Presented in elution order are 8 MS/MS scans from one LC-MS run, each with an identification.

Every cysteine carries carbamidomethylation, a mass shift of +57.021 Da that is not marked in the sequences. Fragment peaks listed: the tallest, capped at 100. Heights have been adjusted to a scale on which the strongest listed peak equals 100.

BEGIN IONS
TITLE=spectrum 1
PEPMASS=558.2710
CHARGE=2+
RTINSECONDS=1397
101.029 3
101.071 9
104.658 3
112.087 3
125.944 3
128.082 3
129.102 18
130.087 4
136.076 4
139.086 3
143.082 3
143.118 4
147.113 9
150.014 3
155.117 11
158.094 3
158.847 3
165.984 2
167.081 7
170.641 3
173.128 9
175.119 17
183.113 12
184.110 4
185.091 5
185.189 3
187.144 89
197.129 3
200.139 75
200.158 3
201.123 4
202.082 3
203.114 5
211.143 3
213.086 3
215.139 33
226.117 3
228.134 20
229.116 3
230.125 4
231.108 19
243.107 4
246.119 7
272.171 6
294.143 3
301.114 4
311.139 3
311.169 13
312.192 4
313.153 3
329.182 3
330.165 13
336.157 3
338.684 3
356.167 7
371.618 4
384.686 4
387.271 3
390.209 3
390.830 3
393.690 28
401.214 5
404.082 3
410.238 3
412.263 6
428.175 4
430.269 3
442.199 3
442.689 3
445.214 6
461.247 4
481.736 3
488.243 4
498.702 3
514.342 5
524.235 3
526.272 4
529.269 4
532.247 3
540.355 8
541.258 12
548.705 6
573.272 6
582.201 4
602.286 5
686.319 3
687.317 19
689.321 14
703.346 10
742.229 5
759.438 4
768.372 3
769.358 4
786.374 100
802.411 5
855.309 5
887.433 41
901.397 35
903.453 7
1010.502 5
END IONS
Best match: TLDPSNSPER [0.99]
Formula: C45H74N14O19; Measured neutral mass: 1114.527 Da
Ion assignments: {"112.087": "imm(R-NH3)", "158.094": "y1-NH3", "167.081": "internal PS-H2O", "175.119": "y1", "185.091": "internal PS", "187.144": "a2", "197.129": "b2-H2O", "201.123": "internal LD-CO", "202.082": "internal SN", "213.086": "internal DP", "215.139": "b2", "229.116": "internal LD", "330.165": "b3", "336.157": "y6-H2O(2+)", "384.686": "y7-H2O(2+)", "393.690": "y7(2+)", "401.214": "y3", "428.175": "internal NSPE", "442.199": "y8-H2O(2+)", "442.689": "y8-NH3(2+)", "488.243": "y4", "602.286": "y5", "689.321": "y6", "786.374": "y7", "901.397": "y8"}

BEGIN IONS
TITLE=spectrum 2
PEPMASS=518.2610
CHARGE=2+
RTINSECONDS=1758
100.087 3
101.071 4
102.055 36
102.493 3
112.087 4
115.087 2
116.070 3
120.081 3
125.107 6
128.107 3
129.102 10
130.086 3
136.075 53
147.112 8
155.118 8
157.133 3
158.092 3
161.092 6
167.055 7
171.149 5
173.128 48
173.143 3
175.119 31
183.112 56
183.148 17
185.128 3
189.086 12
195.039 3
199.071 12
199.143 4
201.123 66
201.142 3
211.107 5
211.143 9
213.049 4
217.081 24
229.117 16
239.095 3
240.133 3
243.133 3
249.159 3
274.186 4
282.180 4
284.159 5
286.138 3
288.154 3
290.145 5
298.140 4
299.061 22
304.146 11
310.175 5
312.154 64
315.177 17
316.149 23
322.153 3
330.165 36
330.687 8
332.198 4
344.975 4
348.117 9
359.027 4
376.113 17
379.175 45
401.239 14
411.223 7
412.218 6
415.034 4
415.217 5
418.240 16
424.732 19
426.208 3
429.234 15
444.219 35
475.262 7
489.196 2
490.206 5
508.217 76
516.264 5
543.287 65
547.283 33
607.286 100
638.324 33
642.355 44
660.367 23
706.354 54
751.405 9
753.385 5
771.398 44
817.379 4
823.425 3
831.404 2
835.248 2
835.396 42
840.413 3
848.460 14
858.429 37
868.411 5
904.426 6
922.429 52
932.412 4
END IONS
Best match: LSEVVEGM[+15.9949]R [0.99]
Formula: C42H74N12O16S; Protein: Uncharacterized protein (Mp_3g18840, A0AAF6B2C0); Measured neutral mass: 1034.507 Da
Ion assignments: {"102.055": "imm(E)", "112.087": "imm(R-NH3)", "158.092": "y1-NH3", "171.149": "internal VV-CO", "173.128": "a2", "175.119": "y1", "183.112": "b2-H2O", "199.071": "internal SE-H2O", "199.143": "internal VV", "201.123": "b2", "211.107": "internal EV-H2O", "217.081": "internal SE", "229.117": "internal EV", "298.140": "internal SEV-H2O", "304.146": "y5(2+)", "312.154": "b3-H2O", "315.177": "y3-CH4SO", "316.149": "internal SEV", "322.153": "y2", "330.165": "b3", "379.175": "y3", "401.239": "a4", "411.223": "b4-H2O", "415.217": "internal SEVV", "429.234": "b4", "444.219": "y4-CH4SO", "490.206": "y4-H2O", "508.217": "y4", "543.287": "y5-CH4SO", "607.286": "y5", "642.355": "y6-CH4SO", "706.354": "y6", "771.398": "y7-CH4SO", "817.379": "y7-H2O", "835.396": "y7", "858.429": "y8-CH4SO", "904.426": "y8-H2O", "922.429": "y8"}
Probable co-eluting peptide: TSPIYTQAR, charge 2, m/z 518.78; its peaks: b2 189.086, b3 286.138, y4 475.262, y5 638.324, y6 751.405, y7 848.460

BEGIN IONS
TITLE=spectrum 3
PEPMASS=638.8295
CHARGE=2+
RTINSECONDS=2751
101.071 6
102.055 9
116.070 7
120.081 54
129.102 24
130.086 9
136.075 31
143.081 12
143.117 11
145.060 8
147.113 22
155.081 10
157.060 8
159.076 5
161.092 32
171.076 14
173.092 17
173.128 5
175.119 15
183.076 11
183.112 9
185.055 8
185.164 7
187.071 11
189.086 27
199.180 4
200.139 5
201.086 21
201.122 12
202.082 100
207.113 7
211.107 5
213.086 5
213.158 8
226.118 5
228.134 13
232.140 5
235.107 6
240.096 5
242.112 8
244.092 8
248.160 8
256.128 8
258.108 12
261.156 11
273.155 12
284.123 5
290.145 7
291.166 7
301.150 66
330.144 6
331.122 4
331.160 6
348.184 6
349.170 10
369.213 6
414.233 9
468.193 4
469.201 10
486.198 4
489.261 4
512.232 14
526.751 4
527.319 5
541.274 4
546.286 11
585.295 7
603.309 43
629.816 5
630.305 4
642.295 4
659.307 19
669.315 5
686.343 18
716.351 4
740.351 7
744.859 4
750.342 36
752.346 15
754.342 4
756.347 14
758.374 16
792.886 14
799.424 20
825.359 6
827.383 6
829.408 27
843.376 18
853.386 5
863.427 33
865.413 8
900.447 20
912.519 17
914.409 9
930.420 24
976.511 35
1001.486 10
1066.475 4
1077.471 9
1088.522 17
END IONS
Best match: SNVLLM[+15.9949]GPTGSGK [0.99]
Formula: C53H93N15O19S; Measured neutral mass: 1275.644 Da
Ion assignments: {"129.102": "y1-H2O", "130.086": "y1-NH3", "147.113": "y1", "185.055": "b2-NH3", "202.082": "b2", "256.128": "internal GPT", "273.155": "a3", "284.123": "b3-NH3", "291.166": "y3", "301.150": "b3", "331.160": "y4-NH3", "348.184": "y4", "414.233": "b4", "527.319": "b5", "546.286": "y6", "585.295": "y7-H2O", "603.309": "y7", "686.343": "y8-CH4SO", "750.342": "y8", "799.424": "y9-CH4SO", "863.427": "y9", "912.519": "y10-CH4SO", "976.511": "y10"}

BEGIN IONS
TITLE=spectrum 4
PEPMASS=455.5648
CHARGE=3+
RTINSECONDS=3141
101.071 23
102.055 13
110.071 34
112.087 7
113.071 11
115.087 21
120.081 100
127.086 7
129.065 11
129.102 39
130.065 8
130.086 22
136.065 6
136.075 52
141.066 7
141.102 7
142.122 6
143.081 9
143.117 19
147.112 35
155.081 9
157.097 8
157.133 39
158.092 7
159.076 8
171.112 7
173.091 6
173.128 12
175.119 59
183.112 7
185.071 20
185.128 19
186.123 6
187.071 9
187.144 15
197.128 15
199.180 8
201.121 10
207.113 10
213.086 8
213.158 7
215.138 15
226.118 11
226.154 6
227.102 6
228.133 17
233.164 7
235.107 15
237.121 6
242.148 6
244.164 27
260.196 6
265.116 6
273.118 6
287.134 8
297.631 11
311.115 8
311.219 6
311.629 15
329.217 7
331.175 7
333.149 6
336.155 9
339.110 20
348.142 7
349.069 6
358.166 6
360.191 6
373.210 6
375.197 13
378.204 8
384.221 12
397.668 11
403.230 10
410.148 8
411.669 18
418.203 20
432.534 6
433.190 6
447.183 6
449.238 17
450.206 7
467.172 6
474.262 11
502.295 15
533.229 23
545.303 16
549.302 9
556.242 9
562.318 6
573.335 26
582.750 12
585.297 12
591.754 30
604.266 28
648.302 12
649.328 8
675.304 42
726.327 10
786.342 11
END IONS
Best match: LTYALQAADNER [0.99]
Formula: C58H93N17O21; Measured neutral mass: 1363.673 Da
Ion assignments: {"101.071": "imm(Q)", "102.055": "imm(E)", "112.087": "imm(R-NH3)", "136.075": "imm(Y)", "158.092": "y1-NH3", "175.119": "y1", "187.144": "a2", "197.128": "b2-H2O", "215.138": "b2", "287.134": "y2-NH3", "336.155": "internal TYA", "360.191": "b3-H2O", "378.204": "b3", "384.221": "internal ALQA", "418.203": "y3", "449.238": "b4", "533.229": "y4", "562.318": "b5", "604.266": "y5", "675.304": "y6", "786.342": "y7-NH3"}

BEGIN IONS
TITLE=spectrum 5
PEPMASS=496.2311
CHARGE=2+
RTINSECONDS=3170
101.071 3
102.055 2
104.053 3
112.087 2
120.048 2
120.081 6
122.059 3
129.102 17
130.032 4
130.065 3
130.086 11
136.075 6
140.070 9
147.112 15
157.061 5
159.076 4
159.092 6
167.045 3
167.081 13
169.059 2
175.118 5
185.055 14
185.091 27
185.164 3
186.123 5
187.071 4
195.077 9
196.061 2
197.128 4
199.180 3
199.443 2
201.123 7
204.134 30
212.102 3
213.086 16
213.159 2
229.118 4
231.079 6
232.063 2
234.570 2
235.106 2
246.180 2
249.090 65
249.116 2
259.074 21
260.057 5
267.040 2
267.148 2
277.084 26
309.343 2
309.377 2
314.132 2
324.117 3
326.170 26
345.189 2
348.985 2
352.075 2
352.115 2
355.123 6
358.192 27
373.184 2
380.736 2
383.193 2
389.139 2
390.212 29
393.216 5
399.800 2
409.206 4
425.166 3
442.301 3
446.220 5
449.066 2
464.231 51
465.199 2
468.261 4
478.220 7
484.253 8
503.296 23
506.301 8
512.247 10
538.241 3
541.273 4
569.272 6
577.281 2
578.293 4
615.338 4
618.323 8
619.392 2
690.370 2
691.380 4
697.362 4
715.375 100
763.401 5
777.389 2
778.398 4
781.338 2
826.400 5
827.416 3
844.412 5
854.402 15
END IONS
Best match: M[+15.9949]EPDLWGK [0.99]
Formula: C44H66N10O14S; Protein: Clathrin heavy chain (AXG93_2402s1260, A0A176VTJ1); Measured neutral mass: 990.448 Da
Ion assignments: {"102.055": "imm(E)", "104.053": "imm(M)", "120.048": "a1", "129.102": "y1-H2O", "130.086": "y1-NH3", "147.112": "y1", "159.092": "imm(W)", "186.123": "y2-H2O", "201.123": "internal DL-CO", "204.134": "y2", "213.086": "b2-CH4SO", "229.118": "internal DL", "249.090": "a2", "259.074": "b2-H2O", "277.084": "b2", "326.170": "internal PDL", "358.192": "y6(2+)", "373.184": "y3-NH3", "390.212": "y3", "425.166": "b4-CH4SO", "464.231": "precursor-CH4SO(2+)", "503.296": "y4", "512.247": "internal PDLW", "569.272": "internal PDLWG", "618.323": "y5", "697.362": "y6-H2O", "715.375": "y6", "826.400": "y7-H2O", "844.412": "y7"}

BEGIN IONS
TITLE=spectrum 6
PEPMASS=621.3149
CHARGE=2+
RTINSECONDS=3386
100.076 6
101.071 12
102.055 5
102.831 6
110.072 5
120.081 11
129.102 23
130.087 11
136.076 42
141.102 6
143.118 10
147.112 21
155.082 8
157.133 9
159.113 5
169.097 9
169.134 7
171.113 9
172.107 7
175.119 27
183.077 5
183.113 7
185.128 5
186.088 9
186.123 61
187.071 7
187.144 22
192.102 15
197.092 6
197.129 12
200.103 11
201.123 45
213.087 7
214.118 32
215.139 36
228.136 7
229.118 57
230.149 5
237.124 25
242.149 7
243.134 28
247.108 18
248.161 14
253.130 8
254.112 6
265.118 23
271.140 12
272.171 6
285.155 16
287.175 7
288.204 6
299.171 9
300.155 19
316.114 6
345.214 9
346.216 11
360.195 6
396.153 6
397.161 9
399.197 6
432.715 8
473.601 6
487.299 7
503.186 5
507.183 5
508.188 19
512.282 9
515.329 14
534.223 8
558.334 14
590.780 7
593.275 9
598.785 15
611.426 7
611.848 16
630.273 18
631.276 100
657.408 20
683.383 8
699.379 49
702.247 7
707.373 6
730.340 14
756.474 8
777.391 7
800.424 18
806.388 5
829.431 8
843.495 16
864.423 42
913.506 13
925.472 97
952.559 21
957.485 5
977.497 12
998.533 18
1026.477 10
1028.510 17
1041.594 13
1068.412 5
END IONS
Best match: YTISM[+15.9949]DGAVLR [0.99]
Formula: C53H88N14O18S; Protein: Riboflavin biosynthesis protein PYRD, chloroplastic (AXG93_977s1250, A0A176WBS8); Measured neutral mass: 1240.615 Da
Ion assignments: {"136.076": "imm(Y)", "175.119": "y1", "237.124": "a2", "247.108": "b2-H2O", "265.118": "b2", "288.204": "y2", "360.195": "b3-H2O", "432.715": "y8(2+)", "515.329": "y5", "777.391": "y7", "800.424": "y8-CH4SO", "864.423": "y8", "913.506": "y9-CH4SO"}

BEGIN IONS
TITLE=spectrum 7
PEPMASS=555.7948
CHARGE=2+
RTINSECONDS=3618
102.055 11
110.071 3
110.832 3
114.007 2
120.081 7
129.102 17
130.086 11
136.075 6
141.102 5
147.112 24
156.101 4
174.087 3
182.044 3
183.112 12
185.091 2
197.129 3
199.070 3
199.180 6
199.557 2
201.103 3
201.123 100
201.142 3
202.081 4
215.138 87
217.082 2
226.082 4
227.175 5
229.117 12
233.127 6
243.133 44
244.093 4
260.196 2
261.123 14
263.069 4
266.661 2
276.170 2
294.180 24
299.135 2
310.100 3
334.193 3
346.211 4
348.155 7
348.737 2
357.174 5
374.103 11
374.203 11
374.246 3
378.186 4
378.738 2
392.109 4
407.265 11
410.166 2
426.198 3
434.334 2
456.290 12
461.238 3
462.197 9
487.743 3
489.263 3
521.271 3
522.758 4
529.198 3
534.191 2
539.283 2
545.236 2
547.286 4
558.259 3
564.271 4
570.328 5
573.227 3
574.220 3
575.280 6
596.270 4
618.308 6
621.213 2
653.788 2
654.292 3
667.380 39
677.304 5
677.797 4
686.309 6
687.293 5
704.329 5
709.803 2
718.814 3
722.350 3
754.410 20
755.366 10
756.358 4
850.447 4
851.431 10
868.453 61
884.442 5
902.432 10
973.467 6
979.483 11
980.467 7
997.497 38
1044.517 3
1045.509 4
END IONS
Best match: IENSPYIFK [0.99]
Formula: C53H79N11O15; Measured neutral mass: 1109.575 Da
Ion assignments: {"102.055": "imm(E)", "120.081": "imm(F)", "129.102": "y1-H2O", "130.086": "y1-NH3", "136.075": "imm(Y)", "147.112": "y1", "174.087": "internal NS-CO", "185.091": "internal SP", "202.081": "internal NS", "215.138": "a2", "226.082": "internal EN-H2O", "233.127": "internal PY-CO", "243.133": "b2", "244.093": "internal EN", "261.123": "internal PY", "276.170": "y2-H2O", "294.180": "y2", "299.135": "internal NSP", "334.193": "y5(2+)", "348.155": "internal SPY", "357.174": "b3", "407.265": "y3", "426.198": "b4-H2O", "461.238": "internal SPYI", "462.197": "internal NSPY", "521.271": "internal PYIF", "547.286": "precursor-NH3(2+)", "570.328": "y4", "667.380": "y5", "686.309": "b6-H2O", "687.293": "b6-NH3", "704.329": "b6", "754.410": "y6", "850.447": "y7-H2O", "851.431": "y7-NH3", "868.453": "y7", "979.483": "y8-H2O", "980.467": "y8-NH3", "997.497": "y8"}
Probable co-eluting peptide: DLEDM[+15.9949]AAFHEDNLK, charge 3, m/z 555.25; its peaks: b2 229.117, y2 260.196, y4 489.263, y5 618.308, y6 755.366, y7 902.432, y8 973.467

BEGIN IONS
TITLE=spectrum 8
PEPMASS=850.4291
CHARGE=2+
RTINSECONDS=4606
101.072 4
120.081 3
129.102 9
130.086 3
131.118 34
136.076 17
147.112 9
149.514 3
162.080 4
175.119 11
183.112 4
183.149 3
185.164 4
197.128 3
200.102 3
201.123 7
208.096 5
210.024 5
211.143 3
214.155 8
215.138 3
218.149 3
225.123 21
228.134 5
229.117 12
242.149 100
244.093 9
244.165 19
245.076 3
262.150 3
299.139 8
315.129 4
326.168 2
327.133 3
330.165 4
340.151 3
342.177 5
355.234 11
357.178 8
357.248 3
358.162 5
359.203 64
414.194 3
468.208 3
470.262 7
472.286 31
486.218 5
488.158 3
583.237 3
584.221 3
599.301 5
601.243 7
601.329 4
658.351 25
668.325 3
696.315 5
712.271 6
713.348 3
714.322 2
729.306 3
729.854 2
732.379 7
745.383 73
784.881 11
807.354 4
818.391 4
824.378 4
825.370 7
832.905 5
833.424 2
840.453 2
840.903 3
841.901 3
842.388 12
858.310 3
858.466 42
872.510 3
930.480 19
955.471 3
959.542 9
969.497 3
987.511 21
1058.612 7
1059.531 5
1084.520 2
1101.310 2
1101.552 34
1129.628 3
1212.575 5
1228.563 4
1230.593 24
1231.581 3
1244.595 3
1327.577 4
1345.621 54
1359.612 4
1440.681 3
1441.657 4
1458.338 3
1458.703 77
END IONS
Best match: LQLDENEISGELPSR [0.99]
Formula: C71H118N20O28; Protein: non-specific serine/threonine protein kinase (AXG93_163s1430, A0A176VCD3); Measured neutral mass: 1698.844 Da
Ion assignments: {"101.072": "imm(Q)", "175.119": "y1", "183.112": "internal IS-H2O", "183.149": "internal LP-CO", "201.123": "internal IS", "211.143": "internal LP", "214.155": "a2", "225.123": "b2-NH3", "229.117": "internal LD", "242.149": "b2", "244.093": "internal EN", "245.076": "internal DE", "262.150": "y2", "330.165": "internal EIS", "340.151": "internal LDE-H2O", "342.177": "y3-NH3", "355.234": "b3", "357.178": "internal QLD", "358.162": "internal LDE", "359.203": "y3", "470.262": "b4", "472.286": "y4", "486.218": "internal QLDE", "488.158": "internal DENE", "599.301": "b5", "601.329": "y5", "658.351": "y6", "696.315": "b6-NH3", "713.348": "b6", "729.854": "y13(2+)", "745.383": "y7", "784.881": "y14-H2O(2+)", "824.378": "b7-H2O", "840.453": "y8-H2O", "842.388": "b7", "858.466": "y8", "955.471": "b8", "969.497": "y9-H2O", "987.511": "y9", "1084.520": "y10-NH3", "1101.552": "y10", "1212.575": "y11-H2O", "1228.563": "b11", "1230.593": "y11", "1345.621": "y12", "1440.681": "y13-H2O", "1458.703": "y13"}

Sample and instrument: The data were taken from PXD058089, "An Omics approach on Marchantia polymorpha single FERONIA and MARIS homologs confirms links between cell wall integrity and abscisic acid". The specimen is from Marchantia polymorpha. The protein sample was treated with trypsin for digestion. Instrument used: Q Exactive Plus. Fragmentation used: HCD.